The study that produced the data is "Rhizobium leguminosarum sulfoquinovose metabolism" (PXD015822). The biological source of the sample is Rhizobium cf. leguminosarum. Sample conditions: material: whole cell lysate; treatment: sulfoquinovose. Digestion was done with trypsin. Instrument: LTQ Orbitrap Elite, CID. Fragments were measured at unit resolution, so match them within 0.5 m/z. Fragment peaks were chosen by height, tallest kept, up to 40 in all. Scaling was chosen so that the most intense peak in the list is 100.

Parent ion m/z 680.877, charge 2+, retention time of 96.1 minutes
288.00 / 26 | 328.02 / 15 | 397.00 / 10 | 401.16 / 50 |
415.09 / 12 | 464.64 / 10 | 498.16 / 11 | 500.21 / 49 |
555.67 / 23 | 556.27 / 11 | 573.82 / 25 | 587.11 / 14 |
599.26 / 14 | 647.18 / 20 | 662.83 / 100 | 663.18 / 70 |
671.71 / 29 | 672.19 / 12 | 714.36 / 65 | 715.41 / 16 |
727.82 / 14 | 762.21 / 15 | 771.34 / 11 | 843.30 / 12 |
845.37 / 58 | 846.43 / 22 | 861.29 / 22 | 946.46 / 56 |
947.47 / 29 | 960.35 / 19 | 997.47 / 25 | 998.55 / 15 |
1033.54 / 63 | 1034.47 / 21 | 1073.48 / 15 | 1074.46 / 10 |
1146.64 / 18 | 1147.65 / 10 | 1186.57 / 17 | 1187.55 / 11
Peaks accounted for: y2 = 288.00, b3 = 328.02, b4-H2O = 397.00, y3 = 401.16, b4 = 415.09, b5-H2O = 498.16, y4 = 500.21, y10^2 = 573.82, y5 = 599.26, b6 = 647.18, parent-H2O^2 = 671.71, y6 = 714.36, y6 M+1 = 715.41, b7 = 762.21, b8-H2O = 843.30, y7 = 845.37, y7 M+1 = 846.43, b8 = 861.29, y8 = 946.46, y8 M+1 = 947.47, b9 = 960.35, y9 = 1033.54, y9 M+1 = 1034.47, b10 = 1073.48, b10 M+1 = 1074.46, y10 = 1146.64, y10 M+1 = 1147.65, b11 = 1186.57, b11 M+1 = 1187.55
Candidates: {"VDLSTMDVVLLR": "99%"}
Modifications: none; Share of listed intensity explained: 71%; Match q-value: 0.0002; From protein: Glutathione synthetase (gshB, A0ABF7QTJ9); Residues whose order the peaks leave open: V1-D2